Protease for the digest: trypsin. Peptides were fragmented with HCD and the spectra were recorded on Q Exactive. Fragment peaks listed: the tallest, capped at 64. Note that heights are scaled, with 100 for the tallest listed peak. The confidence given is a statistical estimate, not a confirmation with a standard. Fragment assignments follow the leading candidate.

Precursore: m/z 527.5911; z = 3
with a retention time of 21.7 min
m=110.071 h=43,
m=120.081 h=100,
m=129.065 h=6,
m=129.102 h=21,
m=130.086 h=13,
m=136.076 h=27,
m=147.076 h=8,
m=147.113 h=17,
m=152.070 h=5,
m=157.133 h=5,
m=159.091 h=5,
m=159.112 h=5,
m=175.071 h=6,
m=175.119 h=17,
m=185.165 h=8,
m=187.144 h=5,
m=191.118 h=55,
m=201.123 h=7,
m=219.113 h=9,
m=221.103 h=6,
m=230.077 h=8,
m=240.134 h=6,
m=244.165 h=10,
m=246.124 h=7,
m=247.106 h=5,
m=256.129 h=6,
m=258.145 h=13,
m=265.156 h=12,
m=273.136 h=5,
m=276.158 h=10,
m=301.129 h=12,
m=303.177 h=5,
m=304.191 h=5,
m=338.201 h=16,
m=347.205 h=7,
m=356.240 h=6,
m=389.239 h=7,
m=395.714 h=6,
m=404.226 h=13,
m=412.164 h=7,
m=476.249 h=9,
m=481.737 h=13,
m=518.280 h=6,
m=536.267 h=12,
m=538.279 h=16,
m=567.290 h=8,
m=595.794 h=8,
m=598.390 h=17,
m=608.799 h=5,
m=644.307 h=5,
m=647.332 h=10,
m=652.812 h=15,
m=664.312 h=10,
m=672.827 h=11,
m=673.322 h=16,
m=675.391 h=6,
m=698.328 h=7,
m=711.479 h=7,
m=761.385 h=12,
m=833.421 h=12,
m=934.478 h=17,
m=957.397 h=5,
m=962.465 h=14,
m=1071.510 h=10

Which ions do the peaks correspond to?
120.08: immonium F | 191.12: a2 | 110.07: immonium H | 136.08: immonium Y | 129.10: y1-H2O | 934.48: y8 | 147.11: y1 | 673.32: y11-NH3²⁺ | 130.09: y1-NH3 | 258.15: y2-H2O | 301.13: internal YH | 536.27: y9²⁺ | 833.42: y7 | 672.83: y11-H2O²⁺ | 647.33: y5 | 276.16: y2 | 219.11: b2 | 389.24: y3 | 518.28: y4 | 273.14: internal YH-CO | 608.80: y10-H2O²⁺ | 644.31: b11-H2O²⁺

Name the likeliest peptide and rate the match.
AFQYHTSVEEIEK (confident)

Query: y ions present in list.
y1, y2, y3, y4, y5, y7, y8 and y9.

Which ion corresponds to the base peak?
m/z 120.081 = immonium F; the immonium ion of phenylalanine.